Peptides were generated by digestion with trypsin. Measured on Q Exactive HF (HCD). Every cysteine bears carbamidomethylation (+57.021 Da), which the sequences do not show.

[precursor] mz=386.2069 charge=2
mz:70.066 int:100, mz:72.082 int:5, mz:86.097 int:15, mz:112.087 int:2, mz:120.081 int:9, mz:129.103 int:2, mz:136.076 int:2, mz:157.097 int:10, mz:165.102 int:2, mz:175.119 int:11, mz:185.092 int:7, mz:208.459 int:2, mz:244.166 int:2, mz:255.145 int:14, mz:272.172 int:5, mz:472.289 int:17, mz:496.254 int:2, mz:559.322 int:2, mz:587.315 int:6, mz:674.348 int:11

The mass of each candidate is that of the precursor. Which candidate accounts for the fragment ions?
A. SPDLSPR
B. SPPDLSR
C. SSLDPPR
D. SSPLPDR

The answer is A, SPDLSPR. b and y ions matched to peaks: 5 for A, 3 for B, 2 for C and 1 for D.

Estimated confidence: 95%
Fragment annotation:
175.119: y1
272.172: y2
472.289: y4
587.315: y5
185.092: b2
255.145: y2-NH3
157.097: a2
70.066: imm. P
86.097: imm. L/I
112.087: imm. R-NH3